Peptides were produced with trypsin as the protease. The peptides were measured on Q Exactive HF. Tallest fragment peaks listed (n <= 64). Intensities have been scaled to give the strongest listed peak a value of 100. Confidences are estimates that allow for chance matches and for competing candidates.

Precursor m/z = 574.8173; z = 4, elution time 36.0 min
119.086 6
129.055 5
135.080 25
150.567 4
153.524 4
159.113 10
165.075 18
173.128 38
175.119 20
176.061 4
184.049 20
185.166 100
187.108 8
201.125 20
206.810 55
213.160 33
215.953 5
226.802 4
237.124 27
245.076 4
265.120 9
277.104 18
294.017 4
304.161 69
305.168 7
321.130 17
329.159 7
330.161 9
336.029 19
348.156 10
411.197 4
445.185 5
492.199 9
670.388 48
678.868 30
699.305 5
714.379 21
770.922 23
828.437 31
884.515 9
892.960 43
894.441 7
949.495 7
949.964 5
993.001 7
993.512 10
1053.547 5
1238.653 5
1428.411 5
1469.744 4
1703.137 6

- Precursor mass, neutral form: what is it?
  (m/z − 1.00728) × 4 = 2295.240 Da.

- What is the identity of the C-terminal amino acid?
  It is arginine (R).

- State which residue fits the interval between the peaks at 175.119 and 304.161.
  The separation is 129.042, consistent with glutamate (E) at residue mass 129.043.

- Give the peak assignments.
  159.11	int(VS-CO)
173.13	int(SI-CO)
175.12	y1
185.17	a2
187.11	int(VS)
201.13	int(SI)
213.16	b2
245.08	int(ED)
304.16	y2
678.87	y11(2+)
714.38	y12(2+)
770.92	y13(2+)
828.44	y14(2+)
892.96	y15(2+)
949.50	y16(2+)
993.00	y17(2+)

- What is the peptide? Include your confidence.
  1. VIVSIEDIAPNRTLVEKDER [0.99]

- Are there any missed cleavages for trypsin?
  2, C-terminal to R12 and K17.

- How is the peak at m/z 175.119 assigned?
  The identity of the m/z 175.119 peak is y1: the last residue (R), charge 1+.

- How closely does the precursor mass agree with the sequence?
  Against the calculated m/z of 574.8181, the error is -1.4 ppm.

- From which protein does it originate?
  DNA-directed RNA polymerase subunit beta (PF1564, Q8U0M3), residues 164 to 183.